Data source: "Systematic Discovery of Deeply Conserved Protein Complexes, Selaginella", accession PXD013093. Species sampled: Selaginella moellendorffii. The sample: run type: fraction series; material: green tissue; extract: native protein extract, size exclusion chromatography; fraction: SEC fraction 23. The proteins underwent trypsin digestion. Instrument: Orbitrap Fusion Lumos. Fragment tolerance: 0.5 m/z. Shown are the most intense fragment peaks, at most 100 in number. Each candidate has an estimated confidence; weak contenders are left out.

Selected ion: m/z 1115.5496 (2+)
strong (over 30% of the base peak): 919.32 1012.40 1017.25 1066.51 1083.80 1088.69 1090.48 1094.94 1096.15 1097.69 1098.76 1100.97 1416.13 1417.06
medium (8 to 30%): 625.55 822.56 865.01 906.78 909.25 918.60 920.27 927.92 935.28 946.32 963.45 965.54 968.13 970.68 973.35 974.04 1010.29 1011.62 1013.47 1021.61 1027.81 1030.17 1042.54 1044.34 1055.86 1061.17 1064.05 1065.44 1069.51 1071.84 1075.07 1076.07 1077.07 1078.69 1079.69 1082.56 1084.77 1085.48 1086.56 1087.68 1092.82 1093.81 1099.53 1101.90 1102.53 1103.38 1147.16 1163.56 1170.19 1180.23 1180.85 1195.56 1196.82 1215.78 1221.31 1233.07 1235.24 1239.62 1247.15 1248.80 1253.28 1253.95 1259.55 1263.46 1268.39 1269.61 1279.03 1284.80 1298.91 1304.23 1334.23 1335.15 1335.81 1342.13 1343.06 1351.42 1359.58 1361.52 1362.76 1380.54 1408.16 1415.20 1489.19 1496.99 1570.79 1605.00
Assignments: 1248.80 y10 | 965.54 b9-NH3 | 1065.44 b10-H2O | 1066.51 b10-NH3
Peptide call: FLGHNGEINTLQGNLNWM[Oxidation]R
Conf.: 0.90
Other contenders: -
Modifications: oxidation on M18; Precursor mass error: +4.4 ppm; Matched intensity: 5%; Bond coverage: 1 of 18; Measured neutral mass: 2229.085 Da; Order taken from the database: F1-N9, T10-R19